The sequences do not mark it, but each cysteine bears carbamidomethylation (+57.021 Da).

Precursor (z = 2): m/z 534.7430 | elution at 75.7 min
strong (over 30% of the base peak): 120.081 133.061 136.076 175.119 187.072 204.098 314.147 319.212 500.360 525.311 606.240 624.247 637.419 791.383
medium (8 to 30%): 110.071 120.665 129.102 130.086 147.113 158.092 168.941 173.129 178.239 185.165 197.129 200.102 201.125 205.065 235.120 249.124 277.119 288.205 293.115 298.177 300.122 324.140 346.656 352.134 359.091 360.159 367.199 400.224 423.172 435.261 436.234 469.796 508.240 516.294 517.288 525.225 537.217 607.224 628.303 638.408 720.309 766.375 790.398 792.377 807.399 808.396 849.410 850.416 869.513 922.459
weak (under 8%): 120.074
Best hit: M(+15.99)GFANSLQAN (secure, 99%)
Monoisotopic mass: 1067.4706 Da
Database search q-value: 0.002
Marked peaks:
133.061,y1
204.098,y2
624.247,b6
120.081,imm(F)
187.072,y2-NH3
606.240,b6-H2O
314.147,y3-H2O
607.224,b6-NH3
352.134,b3
720.309,b7-NH3
205.065,b2
423.172,b4
628.303,y6-H2O
537.217,b5
324.140,a3

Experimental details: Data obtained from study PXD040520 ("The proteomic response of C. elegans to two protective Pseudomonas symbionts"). The sample was taken from Caenorhabditis elegans. The study asks how two protective Pseudomonas isolates from the natural C. elegans microbiota change the host proteome. Wild-type worms were raised on peptone-free medium plates with lawns of P. lurida MYb11, P. fluorescens MYb115 or the control E. coli OP50, and were harvested as young adults, with four biological replicates per diet. Recorded for this sample: material: whole body; genotype: wild type; treatment: Escherichia coli OP50 (control); time: 12 h post L4 (young adult); medium: peptone-free medium plates. Proteins were digested with trypsin. Spectra from Orbitrap Fusion Lumos, fragmentation method HCD.